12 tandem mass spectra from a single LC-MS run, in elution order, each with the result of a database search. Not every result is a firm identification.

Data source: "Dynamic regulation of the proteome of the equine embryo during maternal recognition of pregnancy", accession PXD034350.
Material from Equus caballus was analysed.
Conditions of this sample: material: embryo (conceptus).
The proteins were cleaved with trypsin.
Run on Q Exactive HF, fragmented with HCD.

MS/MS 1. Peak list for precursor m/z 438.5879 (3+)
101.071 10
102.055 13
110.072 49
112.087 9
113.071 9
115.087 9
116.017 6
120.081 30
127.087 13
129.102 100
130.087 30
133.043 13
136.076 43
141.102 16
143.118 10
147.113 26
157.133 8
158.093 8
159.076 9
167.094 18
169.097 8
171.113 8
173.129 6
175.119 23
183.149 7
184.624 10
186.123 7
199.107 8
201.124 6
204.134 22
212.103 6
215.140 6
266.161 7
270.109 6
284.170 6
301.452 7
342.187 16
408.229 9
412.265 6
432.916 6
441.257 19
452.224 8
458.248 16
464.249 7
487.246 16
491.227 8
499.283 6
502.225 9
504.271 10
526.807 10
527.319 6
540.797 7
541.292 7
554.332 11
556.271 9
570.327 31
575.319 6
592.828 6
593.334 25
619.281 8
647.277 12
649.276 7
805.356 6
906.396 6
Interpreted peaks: 147.113: y1 +K, 491.227: y4 +PC(+57.02)S, 342.187: b2 +(+57.02)-RQ, 441.257: b3 +V, 554.332: b4 +L, 412.265: b6^2 +IR, 129.102: y1-H2O, 130.087: y1-NH3, 575.319: b9-H2O^2, 432.916: p-NH3^3, 101.071: Q immonium, 112.087: R-NH3 immonium, 133.043: C(cam) immonium
Best match: (+57.02)-RQVLIRPC(+57.02)SK (confidence 0.35) or another sequence or form (confidence 0.65)
Measured neutral mass: 1312.742 Da

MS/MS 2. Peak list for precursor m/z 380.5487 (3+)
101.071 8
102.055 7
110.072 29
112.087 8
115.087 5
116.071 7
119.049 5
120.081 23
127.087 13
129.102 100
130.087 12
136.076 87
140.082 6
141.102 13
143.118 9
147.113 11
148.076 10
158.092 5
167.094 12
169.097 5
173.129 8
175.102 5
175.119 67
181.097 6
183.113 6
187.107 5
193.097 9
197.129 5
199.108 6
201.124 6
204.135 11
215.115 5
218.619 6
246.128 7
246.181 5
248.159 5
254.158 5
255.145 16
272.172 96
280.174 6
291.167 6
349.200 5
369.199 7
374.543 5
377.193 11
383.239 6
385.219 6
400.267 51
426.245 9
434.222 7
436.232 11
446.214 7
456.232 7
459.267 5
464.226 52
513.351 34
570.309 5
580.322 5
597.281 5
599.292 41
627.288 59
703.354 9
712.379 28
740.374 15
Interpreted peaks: 175.119: y1 +R, 272.172: y2 +P, 400.267: y3 +K, 513.351: y4 +L, 377.193: b2 +(+57.02)-RY, 464.226: b3 +S, 627.288: b4 +Y, 740.374: b5 +L, 158.092: y1-NH3, 255.145: y2-NH3, 383.239: y3-NH3, 446.214: b3-H2O, 349.200: a2, 436.232: a3, 599.292: a4, 712.379: a5, 374.543: p-H2O^3, 112.087: R-NH3 immonium, 136.076: Y immonium
Best match: (+57.02)-RYSYLKPR (confidence 0.70) or another sequence or form (confidence 0.30)
Measured neutral mass: 1138.624 Da

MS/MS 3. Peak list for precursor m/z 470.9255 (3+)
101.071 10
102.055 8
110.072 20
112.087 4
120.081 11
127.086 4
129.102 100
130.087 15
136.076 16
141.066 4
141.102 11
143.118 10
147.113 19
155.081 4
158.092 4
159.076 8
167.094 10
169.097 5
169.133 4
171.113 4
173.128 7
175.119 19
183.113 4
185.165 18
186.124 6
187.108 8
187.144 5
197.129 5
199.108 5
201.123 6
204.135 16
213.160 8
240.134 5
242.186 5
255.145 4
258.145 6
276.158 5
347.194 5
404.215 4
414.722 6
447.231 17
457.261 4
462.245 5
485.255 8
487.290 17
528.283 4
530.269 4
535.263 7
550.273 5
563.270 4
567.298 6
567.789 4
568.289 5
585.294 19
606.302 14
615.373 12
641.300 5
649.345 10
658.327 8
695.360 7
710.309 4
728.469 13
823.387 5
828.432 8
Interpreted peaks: 147.113: y1 +K, 276.158: y2 +E, 347.194: y3 +A, 485.255: y8^2, 585.294: y10^2 +AE, 649.345: y11^2 +K, 242.186: b2 +LK, 129.102: y1-H2O, 130.087: y1-NH3, 258.145: y2-H2O, 102.055: E immonium, 110.072: H immonium
Best match: LKAEH(+57.02)DSILAEK (confidence 0.40) or LKAEHD(+57.02)SILAEK (confidence 0.30) or another sequence or form (confidence 0.30)
Measured neutral mass: 1409.755 Da

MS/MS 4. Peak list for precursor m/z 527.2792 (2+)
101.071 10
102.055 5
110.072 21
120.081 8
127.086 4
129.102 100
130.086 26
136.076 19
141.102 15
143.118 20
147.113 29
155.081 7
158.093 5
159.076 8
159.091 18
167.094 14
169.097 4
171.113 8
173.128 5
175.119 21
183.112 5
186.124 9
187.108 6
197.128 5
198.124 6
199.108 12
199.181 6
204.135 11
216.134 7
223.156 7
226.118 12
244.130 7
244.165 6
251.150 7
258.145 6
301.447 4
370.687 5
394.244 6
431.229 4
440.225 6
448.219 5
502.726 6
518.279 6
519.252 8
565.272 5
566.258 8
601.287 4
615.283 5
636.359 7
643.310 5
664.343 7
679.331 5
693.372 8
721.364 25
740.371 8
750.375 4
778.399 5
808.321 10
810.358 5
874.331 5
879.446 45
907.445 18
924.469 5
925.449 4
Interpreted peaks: 147.113: y1 +K, 251.150: b2 +HL, 566.258: b4 +E(+57.02)E, 679.331: b5 +I, 778.399: b6 +V, 907.445: b7 +E, 129.102: y1-H2O, 130.086: y1-NH3, 258.145: y2-H2O, 223.156: a2, 518.279: p-H2O^2, 102.055: E immonium, 110.072: H immonium
Best match: HLE(+57.02)EIVEK (confidence 0.20) or HLEE(+57.02)IVEK (confidence 0.15) or another sequence or form (confidence 0.65)
Measured neutral mass: 1052.544 Da

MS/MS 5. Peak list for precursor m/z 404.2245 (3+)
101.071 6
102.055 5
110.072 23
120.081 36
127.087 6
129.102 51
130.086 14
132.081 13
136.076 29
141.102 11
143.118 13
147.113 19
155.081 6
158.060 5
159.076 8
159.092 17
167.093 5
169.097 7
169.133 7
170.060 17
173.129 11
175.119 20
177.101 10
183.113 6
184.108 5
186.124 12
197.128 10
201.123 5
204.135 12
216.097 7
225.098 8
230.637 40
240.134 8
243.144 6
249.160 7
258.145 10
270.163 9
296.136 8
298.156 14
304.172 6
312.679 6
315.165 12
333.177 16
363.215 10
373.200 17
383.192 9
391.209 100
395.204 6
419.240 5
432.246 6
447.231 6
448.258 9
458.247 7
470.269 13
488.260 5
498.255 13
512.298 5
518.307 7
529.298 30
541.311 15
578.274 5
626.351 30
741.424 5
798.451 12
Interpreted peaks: 147.113: y1 +K, 333.177: y2 +E(+57.02), 167.093: y2^2, 432.246: y3 +V, 529.298: y4 +P, 626.351: y5 +P, 391.209: b3 +RFS, 488.260: b4 +P, 129.102: y1-H2O, 130.086: y1-NH3, 315.165: y2-H2O, 373.200: b3-H2O, 363.215: a3, 383.192: int(PVE(+57.02)), 120.081: F immonium
Best match: RFSPPPPVE(+57.02)K (confidence 0.75) or another sequence or form (confidence 0.25)
Measured neutral mass: 1209.652 Da

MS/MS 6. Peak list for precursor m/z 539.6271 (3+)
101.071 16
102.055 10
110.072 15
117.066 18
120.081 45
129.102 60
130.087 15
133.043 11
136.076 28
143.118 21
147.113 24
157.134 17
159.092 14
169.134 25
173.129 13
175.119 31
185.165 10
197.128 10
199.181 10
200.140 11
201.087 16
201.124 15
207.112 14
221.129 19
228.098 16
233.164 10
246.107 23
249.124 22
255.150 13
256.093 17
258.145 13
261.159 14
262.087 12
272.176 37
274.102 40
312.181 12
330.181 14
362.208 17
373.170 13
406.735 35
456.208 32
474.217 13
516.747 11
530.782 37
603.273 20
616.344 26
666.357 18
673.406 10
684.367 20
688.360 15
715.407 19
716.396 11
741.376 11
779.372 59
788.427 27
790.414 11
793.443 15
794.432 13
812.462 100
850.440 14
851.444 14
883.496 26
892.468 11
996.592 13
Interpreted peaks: 147.113: y1 +K, 258.145: y4^2 +RPD, 616.344: y5 +T, 715.407: y6 +V, 812.462: y7 +P, 406.735: y7^2, 883.496: y8 +A, 996.592: y9 +L, 274.102: b2 +(+57.02)-SE, 373.170: b3 +V, 474.217: b4 +T, 129.102: y1-H2O, 130.087: y1-NH3, 256.093: b2-H2O, 456.208: b4-H2O, 603.273: b5-H2O, 117.066: a1, 246.107: a2, 362.208: int(TFL), 666.357: int(PVTRPD), 102.055: E immonium, 120.081: F immonium
Best match: (+57.02)-SEVTFLAPVTRPDK (confidence 0.65) or SE(+57.02)VTFLAPVTRPDK (confidence 0.05) or another sequence or form (confidence 0.30)
Measured neutral mass: 1615.859 Da

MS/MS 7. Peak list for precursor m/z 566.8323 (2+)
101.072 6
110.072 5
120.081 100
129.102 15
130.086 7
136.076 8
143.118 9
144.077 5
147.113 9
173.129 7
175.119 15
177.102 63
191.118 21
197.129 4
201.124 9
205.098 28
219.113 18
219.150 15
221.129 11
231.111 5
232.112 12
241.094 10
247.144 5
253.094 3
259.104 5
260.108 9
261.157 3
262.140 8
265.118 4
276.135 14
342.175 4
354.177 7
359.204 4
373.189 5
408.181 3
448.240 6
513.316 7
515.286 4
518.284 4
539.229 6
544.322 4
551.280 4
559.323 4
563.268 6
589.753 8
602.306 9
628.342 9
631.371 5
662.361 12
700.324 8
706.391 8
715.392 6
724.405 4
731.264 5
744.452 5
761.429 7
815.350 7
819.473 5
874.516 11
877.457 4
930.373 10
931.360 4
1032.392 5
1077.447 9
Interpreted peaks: 175.119: y1 +R, 359.204: y3 +SP, 559.323: y5 +SI, 706.391: y6 +F, 819.473: y7 +L, 342.175: y3-NH3, 101.072: Q immonium, 120.081: F immonium
Best match: IAQLFSISPR via the M+1 peak (confidence 0.70) or another sequence or form (confidence 0.30)
Measured neutral mass: 1131.650 Da (M+1 peak)

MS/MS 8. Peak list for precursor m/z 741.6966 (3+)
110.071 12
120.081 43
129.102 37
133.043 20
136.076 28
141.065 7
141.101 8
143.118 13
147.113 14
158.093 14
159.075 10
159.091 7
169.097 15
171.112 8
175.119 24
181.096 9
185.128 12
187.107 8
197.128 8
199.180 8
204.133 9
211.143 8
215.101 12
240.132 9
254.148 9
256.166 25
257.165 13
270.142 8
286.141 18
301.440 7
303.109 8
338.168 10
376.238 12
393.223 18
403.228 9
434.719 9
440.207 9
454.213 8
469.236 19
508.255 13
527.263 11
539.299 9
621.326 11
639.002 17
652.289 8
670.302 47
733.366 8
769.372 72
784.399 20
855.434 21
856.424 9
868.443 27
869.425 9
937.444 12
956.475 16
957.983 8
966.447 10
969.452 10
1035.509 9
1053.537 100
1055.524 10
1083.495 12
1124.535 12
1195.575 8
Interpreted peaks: 175.119: y1 +R, 393.223: y3 +FA, 508.255: y4 +D, 621.326: y5 +I, 784.399: y6 +Y, 855.434: y7 +A, 956.475: y8 +T, 1053.537: y9 +P, 527.263: y9^2, 254.148: b2 +(+57.02)-VP, 440.207: b4 +AD, 670.302: b6 +TE, 769.372: b7 +V, 868.443: b8 +V, 158.093: y1-NH3, 1035.509: y9-H2O, 652.289: b6-H2O, 129.102: a1, 141.101: int(PA-CO), 169.097: int(PA), 240.132: int(AAP), 270.142: int(APT), 303.109: int(C(+57.02)AA), 120.081: F immonium, 133.043: C(cam) immonium, 136.076: Y immonium
Best match: (+57.02)-VPADTEVVC(+57.02)AAPTAYIDFAR (confidence 0.65) or VPAD(+57.02)TEVVC(+57.02)AAPTAYIDFAR (confidence 0.05) or another sequence or form (confidence 0.30)
Measured neutral mass: 2222.068 Da

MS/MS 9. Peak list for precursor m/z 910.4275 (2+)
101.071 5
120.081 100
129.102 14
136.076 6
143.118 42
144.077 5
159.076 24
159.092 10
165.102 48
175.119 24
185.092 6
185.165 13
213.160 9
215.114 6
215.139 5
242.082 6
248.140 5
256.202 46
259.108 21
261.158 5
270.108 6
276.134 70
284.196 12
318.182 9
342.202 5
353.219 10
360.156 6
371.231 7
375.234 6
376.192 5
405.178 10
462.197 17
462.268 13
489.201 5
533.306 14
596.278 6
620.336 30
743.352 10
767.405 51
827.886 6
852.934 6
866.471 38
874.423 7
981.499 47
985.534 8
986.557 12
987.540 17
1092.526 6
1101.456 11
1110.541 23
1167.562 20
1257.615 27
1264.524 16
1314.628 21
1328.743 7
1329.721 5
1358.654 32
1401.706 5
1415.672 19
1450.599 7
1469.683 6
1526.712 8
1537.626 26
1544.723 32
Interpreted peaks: 175.119: y1 +R, 375.234: y3 +SL, 462.268: y4 +S, 533.306: y5 +A, 620.336: y6 +S, 767.405: y7 +F, 866.471: y8 +V, 981.499: y9 +D, 1110.541: y10 +E, 1257.615: y11 +F, 1358.654: y12 +T, 1544.723: y13 +E(+57.02), 276.134: b2 +FQ, 462.197: b3 +E(+57.02), 1092.526: y10-H2O, 1526.712: y13-H2O, 827.886: y14-H2O^2, 259.108: b2-NH3, 248.140: a2, 159.076: int(SA), 101.071: Q immonium, 120.081: F immonium
Best match: FQE(+57.02)TFEDVFSASSLR (confidence 0.70) or another sequence or form (confidence 0.30)
Measured neutral mass: 1818.840 Da

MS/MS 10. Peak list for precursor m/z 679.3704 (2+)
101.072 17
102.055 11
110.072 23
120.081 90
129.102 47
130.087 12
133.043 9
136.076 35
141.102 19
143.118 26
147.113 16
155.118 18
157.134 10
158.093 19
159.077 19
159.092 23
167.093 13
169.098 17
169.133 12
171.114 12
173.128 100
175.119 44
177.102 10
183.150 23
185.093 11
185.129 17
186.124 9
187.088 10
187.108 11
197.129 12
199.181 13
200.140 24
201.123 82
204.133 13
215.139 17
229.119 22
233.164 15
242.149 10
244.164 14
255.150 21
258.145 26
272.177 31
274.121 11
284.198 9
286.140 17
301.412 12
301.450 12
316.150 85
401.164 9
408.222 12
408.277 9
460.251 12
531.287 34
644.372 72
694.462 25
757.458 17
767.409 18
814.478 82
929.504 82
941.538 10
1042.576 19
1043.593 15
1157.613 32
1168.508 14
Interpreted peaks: 175.119: y1 +R, 460.251: y3 +E(+57.02)V, 531.287: y4 +A, 644.372: y5 +I, 757.458: y6 +I, 814.478: y7 +G, 929.504: y8 +D, 1157.613: y10 +DL, 201.123: b2 +SL, 316.150: b3 +D, 158.093: y1-NH3, 173.128: a2, 143.118: int(GI-CO), 157.134: int(IA-CO), 171.114: int(GI), 185.129: int(IA), 229.119: int(LD), 258.145: int(E(+57.02)V-CO), 284.198: int(GII), 286.140: int(E(+57.02)V), 401.164: int(DLDG)
Best match: SLDLDGIIAE(+57.02)VR (confidence 0.75) or another sequence or form (confidence 0.25)
Measured neutral mass: 1356.726 Da

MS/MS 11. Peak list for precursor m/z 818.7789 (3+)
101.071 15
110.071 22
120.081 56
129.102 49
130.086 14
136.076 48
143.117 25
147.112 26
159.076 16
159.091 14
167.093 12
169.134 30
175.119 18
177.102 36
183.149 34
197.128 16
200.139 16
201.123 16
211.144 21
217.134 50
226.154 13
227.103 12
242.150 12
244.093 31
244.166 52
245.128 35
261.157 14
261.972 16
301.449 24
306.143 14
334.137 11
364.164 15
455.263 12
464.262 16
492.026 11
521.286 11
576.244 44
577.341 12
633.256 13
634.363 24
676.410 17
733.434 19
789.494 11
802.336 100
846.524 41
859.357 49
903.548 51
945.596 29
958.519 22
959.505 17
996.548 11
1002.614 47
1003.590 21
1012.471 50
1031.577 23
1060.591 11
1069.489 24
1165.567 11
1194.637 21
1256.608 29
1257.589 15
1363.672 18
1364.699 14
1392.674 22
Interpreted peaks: 147.112: y1 +K, 364.164: y3 +GC(+57.02), 576.244: y5 +PD, 802.336: y7 +PE, 1012.471: y9 +PI, 1256.608: y11 +PF, 464.262: b4, 521.286: b5 +G, 634.363: b6 +I, 733.434: b7 +V, 846.524: b8 +L, 903.548: b9 +G, 1002.614: b10 +V, 129.102: y1-H2O, 130.086: y1-NH3, 958.519: y18-H2O^2, 143.117: a2, 455.263: int(PFPI), 110.071: H immonium, 120.081: F immonium
Best match: AVVH(+57.02)GIVLGVPVPFPIPEPDGC(+57.02)K (confidence 0.55) or (+57.02)-AVVHGIVLGVPVPFPIPEPDGC(+57.02)K (confidence 0.10) or another sequence or form (confidence 0.35)
Measured neutral mass: 2453.315 Da

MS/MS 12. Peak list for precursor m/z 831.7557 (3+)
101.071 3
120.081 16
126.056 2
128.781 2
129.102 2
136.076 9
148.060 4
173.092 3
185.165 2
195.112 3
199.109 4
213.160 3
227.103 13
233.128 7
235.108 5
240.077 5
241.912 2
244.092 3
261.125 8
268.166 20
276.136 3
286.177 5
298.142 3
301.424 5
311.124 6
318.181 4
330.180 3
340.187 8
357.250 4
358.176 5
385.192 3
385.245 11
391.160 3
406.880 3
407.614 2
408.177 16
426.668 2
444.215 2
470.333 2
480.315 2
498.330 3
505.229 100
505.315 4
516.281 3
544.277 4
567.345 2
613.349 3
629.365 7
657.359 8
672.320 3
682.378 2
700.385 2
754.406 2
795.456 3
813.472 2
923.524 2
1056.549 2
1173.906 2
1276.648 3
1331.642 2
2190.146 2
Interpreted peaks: 148.060: y1 +E, 311.124: y2 +Y, 408.177: y3 +P, 505.229: y4 +P, 173.092: b2 +AT, 286.177: b3 +L, 385.245: b4 +V, 498.330: b5 +L, 700.385: b7 +DS, 813.472: b8 +L, 1056.549: b10 +QD, 268.166: b3-H2O, 480.315: b5-H2O, 682.378: b7-H2O, 795.456: b8-H2O, 923.524: b9-H2O, 357.250: a4, 470.333: a5, 185.165: int(LV-CO), 195.112: int(PP), 199.109: int(PE-CO), 213.160: int(LV), 227.103: int(PE), 233.128: int(PY-CO), 244.092: int(QD), 261.125: int(PY), 276.136: int(FQ), 318.181: int(LFG), 340.187: int(PEL), 358.176: int(PPY), 391.160: int(QDF), 544.277: int(PELFG), 657.359: int(PELFGL), 101.071: Q immonium, 120.081: F immonium, 136.076: Y immonium
Best match: ATLVLDSLQDFQPELFGLPPYE via the M+1 peak (confidence 0.80) or ATLVLDSLQDFQ(+0.98)PELFGLPPYE (confidence 0.20)
Measured neutral mass: 2492.245 Da (M+1 peak)